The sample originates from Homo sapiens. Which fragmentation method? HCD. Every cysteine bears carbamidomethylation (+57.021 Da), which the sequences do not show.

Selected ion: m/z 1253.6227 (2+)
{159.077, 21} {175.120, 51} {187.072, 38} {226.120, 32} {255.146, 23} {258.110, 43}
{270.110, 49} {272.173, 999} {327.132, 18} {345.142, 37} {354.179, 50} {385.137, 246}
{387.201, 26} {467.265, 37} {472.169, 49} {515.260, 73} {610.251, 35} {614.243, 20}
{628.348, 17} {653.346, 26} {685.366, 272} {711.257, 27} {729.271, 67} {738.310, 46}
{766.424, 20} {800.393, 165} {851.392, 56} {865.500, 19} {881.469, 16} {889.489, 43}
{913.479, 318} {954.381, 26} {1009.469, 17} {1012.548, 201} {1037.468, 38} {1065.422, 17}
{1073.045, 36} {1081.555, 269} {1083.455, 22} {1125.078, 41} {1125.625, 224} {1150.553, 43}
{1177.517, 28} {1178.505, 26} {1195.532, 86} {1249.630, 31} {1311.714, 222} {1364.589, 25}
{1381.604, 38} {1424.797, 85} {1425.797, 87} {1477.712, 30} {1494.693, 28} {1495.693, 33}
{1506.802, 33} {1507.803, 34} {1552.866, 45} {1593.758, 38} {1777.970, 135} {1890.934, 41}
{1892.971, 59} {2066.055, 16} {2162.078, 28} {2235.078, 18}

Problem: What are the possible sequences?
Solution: GEASPGDDPQQLWLVLDGIQDPR (confidence 0.99)

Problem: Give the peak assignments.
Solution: 175.120 = y1, 272.173 = y2, 387.201 = y3, 515.260 = y4, 628.348 = y5, 685.366 = y6, 800.393 = y7, 913.479 = y8, 1012.548 = y9, 1125.625 = y10, 1311.714 = y11, 1424.797 = y12, 1552.866 = y13, 1777.970 = y15, 889.489 = y15 2+, 2162.078 = y19, 1081.555 = y19 2+, 1125.078 = y20 2+, 187.072 = b2, 258.110 = b3, 345.142 = b4, 614.243 = b7, 729.271 = b8, 954.381 = b10, 1195.532 = b12, 1381.604 = b13, 1494.693 = b14, 1593.758 = b15, 2235.078 = b21, 255.146 = y2-NH3, 1073.045 = y19-NH3 2+, 327.132 = b4-H2O, 711.257 = b8-H2O, 1065.422 = b11-NH3, 1177.517 = b12-H2O, 1178.505 = b12-NH3, 1364.589 = b13-NH3, 159.077 = a2, 226.120 = internal PQ, 270.110 = internal PGD, 354.179 = internal PQQ, 385.137 = internal PGDD, 467.265 = internal PQQL, 610.251 = internal PGDDPQ, 653.346 = internal PQQLW, 766.424 = internal PQQLWL, 1425.797 = y12 iso1, 1495.693 = b14 iso1

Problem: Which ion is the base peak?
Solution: The peak at m/z 272.173 comes from y2, that is, the last 2 residues (PR), charge 1+.

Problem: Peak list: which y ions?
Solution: y1, y2, y3, y4, y5, y6, y7, y8, y9, y10, y11, y12, y13, y15, y19 and y20.

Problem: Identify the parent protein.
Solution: rRNA methyltransferase 1, mitochondrial (MRM1, Q6IN84), residues 135 to 157.